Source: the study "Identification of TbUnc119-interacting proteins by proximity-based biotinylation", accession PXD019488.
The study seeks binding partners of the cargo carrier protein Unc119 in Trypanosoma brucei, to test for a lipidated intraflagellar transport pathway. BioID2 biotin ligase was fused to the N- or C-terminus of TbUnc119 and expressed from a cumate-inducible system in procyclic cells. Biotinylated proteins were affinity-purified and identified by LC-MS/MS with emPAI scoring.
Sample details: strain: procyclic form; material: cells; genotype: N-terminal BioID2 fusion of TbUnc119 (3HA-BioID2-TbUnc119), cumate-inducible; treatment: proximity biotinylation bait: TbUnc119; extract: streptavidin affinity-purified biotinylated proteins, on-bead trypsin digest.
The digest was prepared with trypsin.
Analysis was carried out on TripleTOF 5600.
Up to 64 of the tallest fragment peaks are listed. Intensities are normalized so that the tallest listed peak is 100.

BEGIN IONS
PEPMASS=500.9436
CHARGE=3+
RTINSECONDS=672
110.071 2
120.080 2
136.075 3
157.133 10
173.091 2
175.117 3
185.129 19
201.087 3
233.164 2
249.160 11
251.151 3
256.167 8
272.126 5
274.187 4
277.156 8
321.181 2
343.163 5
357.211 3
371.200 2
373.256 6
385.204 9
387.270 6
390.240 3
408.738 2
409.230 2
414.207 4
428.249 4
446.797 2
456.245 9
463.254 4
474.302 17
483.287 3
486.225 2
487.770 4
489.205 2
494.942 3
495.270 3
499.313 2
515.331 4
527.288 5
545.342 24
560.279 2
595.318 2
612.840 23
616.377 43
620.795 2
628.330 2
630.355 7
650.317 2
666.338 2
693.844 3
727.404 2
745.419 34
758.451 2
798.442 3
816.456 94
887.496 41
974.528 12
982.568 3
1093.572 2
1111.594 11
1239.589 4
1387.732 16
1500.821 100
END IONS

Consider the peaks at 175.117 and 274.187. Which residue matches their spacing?
gap=99.070; residue=valine (V); residue mass=99.068

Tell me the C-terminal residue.
Residue: arginine (R).

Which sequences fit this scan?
{"IYLHSEKDQIVR": "almost certain"}

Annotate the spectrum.
precursor at 1500.82, y7 at 887.50, y10++ at 612.84, y11 at 1387.73, y8 at 974.53, y9 at 1111.59, a2 at 249.16, DQIV internal at 456.25, b2 at 277.16, y5 at 630.36, y3 at 387.27, y2 at 274.19, y4 at 515.33, y8++ at 487.77, imm(Y) at 136.08, precursor-H2O+++ at 494.94, precursor-NH3+++ at 495.27, y1 at 175.12, b3 at 390.24, y9+++ at 371.20, y6 at 758.45, y9-H2O at 1093.57, imm(H) at 110.07